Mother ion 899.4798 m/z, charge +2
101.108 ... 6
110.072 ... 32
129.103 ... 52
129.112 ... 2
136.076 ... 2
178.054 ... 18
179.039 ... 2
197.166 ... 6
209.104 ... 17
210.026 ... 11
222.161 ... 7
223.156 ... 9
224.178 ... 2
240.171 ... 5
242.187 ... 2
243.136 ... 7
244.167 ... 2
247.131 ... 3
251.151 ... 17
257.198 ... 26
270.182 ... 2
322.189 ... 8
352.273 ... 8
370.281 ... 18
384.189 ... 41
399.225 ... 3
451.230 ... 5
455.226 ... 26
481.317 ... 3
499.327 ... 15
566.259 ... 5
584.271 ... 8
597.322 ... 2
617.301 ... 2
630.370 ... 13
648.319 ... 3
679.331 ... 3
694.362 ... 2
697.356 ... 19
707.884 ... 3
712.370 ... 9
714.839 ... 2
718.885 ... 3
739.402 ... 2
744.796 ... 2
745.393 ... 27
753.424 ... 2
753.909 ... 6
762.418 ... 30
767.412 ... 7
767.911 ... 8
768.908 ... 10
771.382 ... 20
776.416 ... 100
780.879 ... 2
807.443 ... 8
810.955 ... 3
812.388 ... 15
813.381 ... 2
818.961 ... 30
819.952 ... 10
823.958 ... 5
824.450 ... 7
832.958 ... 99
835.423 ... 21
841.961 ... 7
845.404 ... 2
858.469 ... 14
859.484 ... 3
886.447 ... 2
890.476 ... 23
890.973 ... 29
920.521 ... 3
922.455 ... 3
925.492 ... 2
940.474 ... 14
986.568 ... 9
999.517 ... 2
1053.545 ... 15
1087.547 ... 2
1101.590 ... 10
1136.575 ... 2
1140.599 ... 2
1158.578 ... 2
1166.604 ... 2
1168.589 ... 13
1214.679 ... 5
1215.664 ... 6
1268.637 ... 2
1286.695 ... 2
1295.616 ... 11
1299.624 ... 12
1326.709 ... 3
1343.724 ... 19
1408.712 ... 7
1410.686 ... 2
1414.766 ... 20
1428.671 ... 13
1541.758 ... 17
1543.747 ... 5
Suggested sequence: KKLEMDLKDLEAHID
Confidence: 99%
Molecular formula: C78H132N20O26S | Theoretical neutral mass: 1796.9342 Da | Error: +6.0 ppm | Share of listed intensity explained: 71% | Backbone bonds with an ion: 14 of 14 | Protein's organism: Homo sapiens | Measured neutral mass: 1796.945 Da | Stretches of unproven order: none
Explained peaks: 101.108 is a1, 110.072 is immonium H, 209.104 is int(AH), 223.156 is int(HI-CO), 240.171 is b2-NH3, 242.187 is int(KL), 243.136 is int(LE), 247.131 is y2, 251.151 is int(HI), 257.198 is b2, 322.189 is int(AHI), 352.273 is b3-H2O, 370.281 is b3, 384.189 is y3, 451.230 is int(LEAH), 455.226 is y4, 481.317 is b4-H2O, 499.327 is b4, 566.259 is y5-H2O, 584.271 is y5, 630.370 is b5, 697.356 is y6, 707.884 is b12 2+, 714.839 is y12 2+, 745.393 is b6, 767.412 is b13-H2O 2+, 767.911 is b13-NH3 2+, 771.382 is y13 2+, 776.416 is b13 2+, 812.388 is y7, 823.958 is b14-H2O 2+, 824.450 is b14-NH3 2+, 832.958 is b14 2+, 835.423 is y14 2+, 858.469 is b7, 890.476 is prec-H2O 2+, 890.973 is prec-NH3 2+, 922.455 is y8-H2O, 940.474 is y8, 986.568 is b8, 1101.590 is b9, 1168.589 is y10, 1214.679 is b10, 1299.624 is y11, 1326.709 is b11-NH3, 1343.724 is b11, 1414.766 is b12, 1428.671 is y12, 1541.758 is y13

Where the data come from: Source species: Homo sapiens. Sample details: strain: HUVEC; material: endothelial cell lysate immunoprecipitate; treatment: untreated; time: 0 min; extract: control IP (mouse IgG); method: nanoLC-MS/MS Q Exactive, label-free DDA. Spectra were acquired by HCD fragmentation.